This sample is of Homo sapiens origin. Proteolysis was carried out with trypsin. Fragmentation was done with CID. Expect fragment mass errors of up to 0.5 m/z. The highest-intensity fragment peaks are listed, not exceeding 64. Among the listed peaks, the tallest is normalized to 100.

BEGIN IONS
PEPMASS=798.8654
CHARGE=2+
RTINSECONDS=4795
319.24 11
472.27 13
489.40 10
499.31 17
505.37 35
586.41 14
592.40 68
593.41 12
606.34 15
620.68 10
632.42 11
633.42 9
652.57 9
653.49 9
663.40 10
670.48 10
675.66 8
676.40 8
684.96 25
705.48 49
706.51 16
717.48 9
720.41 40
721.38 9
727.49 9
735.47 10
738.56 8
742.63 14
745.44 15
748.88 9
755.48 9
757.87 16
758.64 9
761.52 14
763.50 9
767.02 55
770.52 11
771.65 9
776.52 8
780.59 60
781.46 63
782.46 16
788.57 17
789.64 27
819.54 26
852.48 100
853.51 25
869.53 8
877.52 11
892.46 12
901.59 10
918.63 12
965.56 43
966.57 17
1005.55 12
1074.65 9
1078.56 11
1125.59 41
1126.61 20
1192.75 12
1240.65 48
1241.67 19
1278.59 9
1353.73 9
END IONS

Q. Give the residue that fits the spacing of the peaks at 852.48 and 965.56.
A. The gap comes to 113.08. The residue that fits is leucine or isoleucine (L/I), residue mass 113.08.

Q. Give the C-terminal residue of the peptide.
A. K (lysine).

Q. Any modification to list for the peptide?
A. Yes. Modification entry: carbamidomethylation on C6 and oxidation on M8.

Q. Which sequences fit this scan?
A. LDGADC[+57.0215]IM[+15.9949]LSGETAK
Estimated probability: 99%

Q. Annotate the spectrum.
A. {"319.24": "y3", "505.37": "y5", "592.40": "y6", "705.48": "y7", "852.48": "y8", "965.56": "y9", "1125.59": "y10", "1240.65": "y11", "684.96": "y13++", "742.63": "y14++", "472.27": "b5", "632.42": "b6", "745.44": "b7", "892.46": "b8", "1005.55": "b9", "1278.59": "b12", "727.49": "b7-H2O", "593.41": "y6 M+1", "706.51": "y7 M+1", "853.51": "y8 M+1", "966.57": "y9 M+1", "1126.61": "y10 M+1", "1241.67": "y11 M+1"}

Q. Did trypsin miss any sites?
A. None were missed.